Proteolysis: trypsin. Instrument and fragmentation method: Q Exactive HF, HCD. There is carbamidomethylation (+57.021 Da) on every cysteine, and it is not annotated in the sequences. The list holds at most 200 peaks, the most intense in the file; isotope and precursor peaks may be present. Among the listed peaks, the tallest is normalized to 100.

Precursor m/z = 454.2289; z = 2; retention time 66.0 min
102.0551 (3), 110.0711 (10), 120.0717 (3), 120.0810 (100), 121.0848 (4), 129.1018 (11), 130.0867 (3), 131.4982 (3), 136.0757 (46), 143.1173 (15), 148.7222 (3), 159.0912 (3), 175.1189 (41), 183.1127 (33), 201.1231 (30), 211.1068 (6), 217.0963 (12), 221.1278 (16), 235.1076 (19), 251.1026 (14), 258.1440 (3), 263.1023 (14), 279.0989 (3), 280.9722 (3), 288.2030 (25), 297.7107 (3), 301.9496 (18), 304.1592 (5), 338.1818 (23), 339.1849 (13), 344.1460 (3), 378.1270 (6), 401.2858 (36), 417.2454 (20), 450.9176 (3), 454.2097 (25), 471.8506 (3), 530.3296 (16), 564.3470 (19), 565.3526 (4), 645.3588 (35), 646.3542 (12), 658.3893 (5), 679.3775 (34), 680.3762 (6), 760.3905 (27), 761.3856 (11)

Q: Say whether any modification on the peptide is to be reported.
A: None.

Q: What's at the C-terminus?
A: It is arginine (R).

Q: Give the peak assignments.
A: y(1) +R = 175.12; y(2) +E = 304.16; y(3) +L = 417.25; y(4) +L = 530.33; y(5) +D = 645.36; y(6) +D = 760.39; b(2) +FD = 263.10; b(3) +D = 378.13; a(2) = 235.11; internal-DDL = 344.15; Imm-E = 102.06; Imm-F = 120.08; Imm-F isotope = 121.08

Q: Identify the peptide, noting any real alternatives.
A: {"FDDLLER": "firm, 99%"}